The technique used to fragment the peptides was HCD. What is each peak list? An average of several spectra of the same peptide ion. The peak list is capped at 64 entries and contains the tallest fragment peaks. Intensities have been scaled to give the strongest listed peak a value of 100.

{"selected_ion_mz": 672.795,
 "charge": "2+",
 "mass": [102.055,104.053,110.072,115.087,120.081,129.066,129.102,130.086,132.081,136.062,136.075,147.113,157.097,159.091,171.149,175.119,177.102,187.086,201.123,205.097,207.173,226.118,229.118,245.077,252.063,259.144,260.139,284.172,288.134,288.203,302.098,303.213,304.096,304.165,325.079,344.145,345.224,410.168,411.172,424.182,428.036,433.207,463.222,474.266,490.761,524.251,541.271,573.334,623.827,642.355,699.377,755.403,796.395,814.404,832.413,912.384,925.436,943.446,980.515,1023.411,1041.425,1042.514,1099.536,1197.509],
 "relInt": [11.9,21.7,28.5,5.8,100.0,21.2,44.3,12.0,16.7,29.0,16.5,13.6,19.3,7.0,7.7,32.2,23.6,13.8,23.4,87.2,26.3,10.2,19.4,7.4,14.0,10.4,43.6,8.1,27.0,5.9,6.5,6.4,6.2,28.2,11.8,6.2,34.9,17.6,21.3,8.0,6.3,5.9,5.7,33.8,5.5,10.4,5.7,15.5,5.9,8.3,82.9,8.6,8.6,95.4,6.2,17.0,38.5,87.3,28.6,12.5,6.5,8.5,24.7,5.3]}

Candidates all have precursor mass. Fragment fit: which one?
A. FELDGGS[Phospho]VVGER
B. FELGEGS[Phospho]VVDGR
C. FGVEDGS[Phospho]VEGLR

C fits best. Count of matched b and y ions: 4 for A, 2 for B and 11 for C.

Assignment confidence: 0.99
Fragment assignments: 175.119 y1; 288.203 y2; 345.224 y3; 474.266 y4; 573.334 y5; 912.384 y8; 1041.425 y9; 1197.509 y11; 205.097 b2; 304.165 b3; 433.207 b4; 642.355 y6-H3PO4; 699.377 y7-H3PO4; 814.404 y8-H3PO4; 943.446 y9-H3PO4; 1023.411 y9-H2O; 1042.514 y10-H3PO4; 1099.536 y11-H3PO4; 187.086 b2-H2O; 177.102 a2; 129.102 int. GV-CO; 157.097 int. GV; 201.123 int. VE-CO; 229.118 int. VE; 245.077 int. ED; 302.098 int. EDG; 344.145 int. VED; 102.055 Imm-E; 120.081 Imm-F